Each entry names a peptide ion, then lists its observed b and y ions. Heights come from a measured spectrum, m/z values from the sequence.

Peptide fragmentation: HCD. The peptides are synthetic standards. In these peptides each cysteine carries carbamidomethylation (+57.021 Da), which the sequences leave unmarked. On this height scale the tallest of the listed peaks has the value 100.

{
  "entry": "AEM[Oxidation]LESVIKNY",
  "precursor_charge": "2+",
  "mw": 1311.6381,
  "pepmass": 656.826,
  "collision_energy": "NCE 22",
  "peaks": [[182.081, 100, "y1"], [201.087, 13, "b2"], [296.124, 50, "y2"], [348.122, 39, "b3"], [424.219, 76, "y3"], [461.206, 12, "b4"], [509.268, 7, "b9^2"], [537.303, 22, "y4"], [590.249, 17, "b5"], [621.308, 11, "y10^2"], [636.372, 9, "y5"], [677.281, 10, "b6"], [723.404, 27, "y6"], [776.349, 21, "b7"], [852.446, 33, "y7"], [889.434, 35, "b8"], [965.530, 23, "y8"], [1017.529, 14, "b9"], [1112.566, 26, "y9"]]
}

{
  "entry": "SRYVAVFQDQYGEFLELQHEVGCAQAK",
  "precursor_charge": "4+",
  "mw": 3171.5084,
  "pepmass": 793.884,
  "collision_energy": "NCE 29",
  "peaks": [[147.113, 6, "y1"], [218.150, 5, "y2"], [244.140, 3, "b2"], [289.158, 2, "b5^2"], [338.692, 2, "b6^2"], [346.208, 4, "y3"], [407.204, 2, "b3"], [412.227, 7, "b7^2"], [417.246, 6, "y4"], [476.256, 4, "b8^2"], [500.237, 5, "y9^2"], [506.272, 12, "b4"], [533.769, 4, "b9^2"], [564.267, 2, "y10^2"], [577.309, 30, "b5"], [597.799, 3, "b10^2"], [620.809, 6, "y11^2"], [634.298, 16, "y6"], [676.378, 100, "b6"], [679.330, 9, "b11^2"], [685.330, 12, "y12^2"], [733.366, 10, "y7"], [741.872, 16, "y13^2"], [772.362, 4, "b13^2"], [815.406, 32, "y14^2"], [823.446, 37, "b7"], [862.409, 11, "y8"], [879.928, 10, "y15^2"], [908.438, 74, "y16^2"], [951.505, 15, "b8"], [989.970, 35, "y17^2"], [999.468, 15, "y9"], [1053.999, 8, "y18^2"], [1066.532, 16, "b9"], [1111.513, 16, "y19^2"], [1127.526, 5, "y10"], [1194.590, 16, "b10"], [1240.610, 5, "y11"], [1369.653, 5, "y12"]]
}

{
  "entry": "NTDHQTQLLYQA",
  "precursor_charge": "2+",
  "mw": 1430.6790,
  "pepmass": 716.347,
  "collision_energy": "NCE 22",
  "peaks": [[218.114, 40, "y2"], [381.177, 38, "y3"], [413.178, 2, "b7^2"], [469.720, 15, "b8^2"], [494.261, 9, "y4"], [526.262, 30, "b9^2"], [596.242, 2, "b5"], [607.345, 4, "y5"], [607.794, 29, "b10^2"], [671.823, 21, "b11^2"], [697.290, 4, "b6"], [735.404, 2, "y6"], [825.349, 13, "b7"], [938.433, 33, "b8"], [1051.517, 100, "b9"], [1214.580, 61, "b10"]]
}

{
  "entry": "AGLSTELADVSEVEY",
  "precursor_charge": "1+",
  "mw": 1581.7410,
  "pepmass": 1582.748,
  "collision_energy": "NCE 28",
  "peaks": [[242.150, 3, "b3"], [329.182, 3, "b4"], [410.192, 2, "y3"], [430.230, 2, "b5"], [559.272, 22, "b6"], [672.356, 41, "b7"], [743.393, 40, "b8"], [858.420, 100, "b9"], [957.489, 97, "b10"], [1024.483, 7, "y9"], [1044.521, 24, "b11"], [1153.526, 2, "y10"], [1173.563, 26, "b12"], [1272.632, 31, "b13"], [1401.674, 16, "b14"]]
}

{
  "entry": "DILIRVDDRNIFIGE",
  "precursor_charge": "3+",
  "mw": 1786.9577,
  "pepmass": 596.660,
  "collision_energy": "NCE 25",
  "peaks": [[148.060, 18, "y1"], [205.082, 33, "y2"], [229.118, 7, "b2"], [318.166, 3, "y3"], [465.234, 2, "y4"], [605.831, 2, "b10^2"], [662.373, 18, "b11^2"], [667.347, 2, "y11^2"], [723.889, 8, "y12^2"], [735.907, 46, "b12^2"], [780.431, 42, "y13^2"], [792.449, 100, "b13^2"], [820.960, 41, "b14^2"]]
}

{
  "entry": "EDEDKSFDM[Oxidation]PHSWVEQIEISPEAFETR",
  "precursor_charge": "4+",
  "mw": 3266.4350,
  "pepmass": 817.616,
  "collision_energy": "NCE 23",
  "peaks": [[175.119, 3, "y1"], [276.167, 4, "y2"], [312.161, 3, "y5^2"], [405.209, 4, "y3"], [425.209, 78, "y7^2"], [468.725, 33, "y8^2"], [525.267, 5, "y9^2"], [552.278, 9, "y4"], [589.788, 4, "y10^2"], [616.918, 5, "b15^3"], [617.241, 5, "b5"], [623.315, 9, "y5"], [646.330, 2, "y11^2"], [659.604, 14, "b16^3"], [697.298, 14, "b17^3"], [740.313, 18, "b18^3"], [752.357, 7, "y6"], [778.007, 5, "b19^3"], [807.018, 29, "b20^3"], [810.817, 2, "b13^2"], [849.410, 100, "y7"], [860.351, 8, "b14^2"], [924.873, 16, "b15^2"], [936.442, 50, "y8"], [966.369, 3, "b8"], [988.902, 48, "b16^2"], [1045.444, 21, "b17^2"], [1049.526, 24, "y9"], [1109.965, 48, "b18^2"], [1166.507, 12, "b19^2"], [1178.569, 9, "y10"], [1210.023, 13, "b20^2"], [1291.653, 2, "y11"]]
}

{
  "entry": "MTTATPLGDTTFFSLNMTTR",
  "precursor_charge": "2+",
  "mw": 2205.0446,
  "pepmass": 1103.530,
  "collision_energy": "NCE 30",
  "peaks": [[175.119, 10, "y1"], [233.095, 14, "b2"], [276.167, 3, "y2"], [334.143, 10, "b3"], [377.214, 4, "y3"], [405.180, 11, "b4"], [506.228, 13, "b5"], [508.255, 5, "y4"], [622.298, 16, "y5"], [735.382, 10, "y6"], [822.414, 29, "y7"], [850.919, 60, "y15^2"], [901.443, 13, "y16^2"], [969.482, 37, "y8"], [1116.551, 21, "y9"], [1217.598, 24, "y10"], [1318.646, 37, "y11"], [1433.673, 20, "y12"], [1490.694, 47, "y13"], [1603.778, 16, "y14"], [1700.831, 100, "y15"], [1801.879, 4, "y16"]]
}

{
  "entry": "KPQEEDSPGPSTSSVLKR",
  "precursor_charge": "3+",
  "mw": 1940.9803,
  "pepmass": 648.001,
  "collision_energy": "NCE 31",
  "peaks": [[175.119, 32, "y1"], [226.155, 11, "b2"], [303.214, 13, "y2"], [345.219, 5, "y6^2"], [395.743, 9, "y7^2"], [416.298, 17, "y3"], [439.259, 12, "y8^2"], [487.785, 87, "y9^2"], [515.366, 20, "y4"], [533.246, 8, "b10^2"], [564.822, 68, "y11^2"], [576.762, 7, "b11^2"], [602.398, 41, "y5"], [608.338, 12, "y12^2"], [612.299, 17, "b5"], [689.430, 67, "y6"], [727.326, 17, "b6"], [790.478, 48, "y7"], [814.358, 100, "b7"], [877.510, 44, "y8"], [907.450, 8, "y17^2"], [968.432, 90, "b9"], [974.563, 34, "y9"], [1031.584, 34, "y10"], [1128.637, 8, "y11"]]
}

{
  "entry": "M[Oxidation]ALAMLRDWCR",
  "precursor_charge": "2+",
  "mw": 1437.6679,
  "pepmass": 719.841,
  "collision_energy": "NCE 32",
  "peaks": [[175.119, 67, "y1"], [219.080, 21, "b2"], [332.164, 23, "b3"], [335.150, 5, "y2"], [521.229, 100, "y3"], [636.256, 14, "y4"], [646.324, 14, "y10^2"], [647.326, 8, "b6"], [792.357, 5, "y5"], [918.454, 26, "b8"], [1104.533, 5, "b9"]]
}

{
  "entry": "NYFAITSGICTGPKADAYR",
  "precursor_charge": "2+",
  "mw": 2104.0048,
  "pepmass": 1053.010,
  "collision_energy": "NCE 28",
  "peaks": [[175.119, 15, "y1"], [278.114, 42, "b2"], [409.219, 21, "y3"], [425.182, 62, "b3"], [496.219, 100, "b4"], [595.283, 14, "y5"], [609.303, 14, "b5"], [805.404, 21, "y15^2"], [820.431, 15, "y7"], [840.922, 17, "y16^2"], [877.453, 15, "y8"], [914.457, 57, "y17^2"], [1138.531, 58, "y10"], [1308.636, 64, "y12"], [1395.669, 62, "y13"], [1496.716, 71, "y14"], [1609.800, 16, "y15"]]
}

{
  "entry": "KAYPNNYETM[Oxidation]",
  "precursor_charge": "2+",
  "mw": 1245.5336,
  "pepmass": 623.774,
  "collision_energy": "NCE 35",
  "peaks": [[166.053, 100, "y1"], [200.139, 6, "b2"], [267.101, 75, "y2"], [344.674, 2, "b6^2"], [363.203, 33, "b3"], [396.144, 2, "y3"], [426.206, 1, "b7^2"], [460.255, 2, "b4"], [559.207, 2, "y4"], [574.298, 4, "b5"], [688.341, 12, "b6"], [851.405, 7, "b7"], [884.345, 5, "y7"], [980.447, 10, "b8"], [1081.495, 5, "b9"]]
}

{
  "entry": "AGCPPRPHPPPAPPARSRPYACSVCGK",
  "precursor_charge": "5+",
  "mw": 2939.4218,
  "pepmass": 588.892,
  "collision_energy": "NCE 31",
  "peaks": [[129.066, 16, "b2"], [147.113, 9, "y1"], [204.134, 11, "y2"], [289.096, 58, "b3"], [364.165, 9, "y3"], [437.211, 19, "b8^2"], [485.737, 6, "b9^2"], [569.280, 12, "y15^3"], [592.959, 4, "y16^3"], [618.309, 6, "b12^2"], [625.310, 64, "y17^3"], [657.661, 100, "y18^3"], [690.012, 59, "y19^3"], [853.417, 9, "y15^2"], [873.415, 64, "b8"], [884.785, 10, "y24^3"], [937.462, 16, "y17^2"], [985.988, 14, "y18^2"], [1034.514, 5, "y19^2"]]
}

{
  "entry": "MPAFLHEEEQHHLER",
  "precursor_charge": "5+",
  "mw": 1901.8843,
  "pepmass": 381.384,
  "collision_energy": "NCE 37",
  "peaks": [[175.119, 77, "y1"], [277.656, 43, "y4^2"], [304.162, 42, "y2"], [346.185, 16, "y5^2"], [417.246, 91, "y3"], [448.541, 12, "y10^3"], [474.736, 2, "y7^2"], [539.257, 2, "y8^2"], [554.305, 100, "y4"], [603.779, 8, "y9^2"], [672.308, 3, "y10^2"], [691.363, 28, "y5"], [802.384, 7, "y12^2"], [819.422, 11, "y6"], [948.465, 9, "y7"], [1077.507, 14, "y8"], [1206.550, 12, "y9"]]
}

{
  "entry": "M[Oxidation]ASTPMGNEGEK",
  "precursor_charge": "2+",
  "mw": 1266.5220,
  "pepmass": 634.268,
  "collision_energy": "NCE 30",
  "peaks": [[147.113, 9, "y1"], [219.080, 63, "b2"], [306.112, 10, "b3"], [333.177, 10, "y3"], [407.159, 7, "b4"], [431.192, 16, "y8^2"], [462.219, 4, "y4"], [576.262, 2, "y5"], [633.284, 16, "y6"], [764.324, 8, "y7"], [861.377, 100, "y8"], [962.425, 27, "y9"], [1049.457, 34, "y10"], [1120.494, 8, "y11"]]
}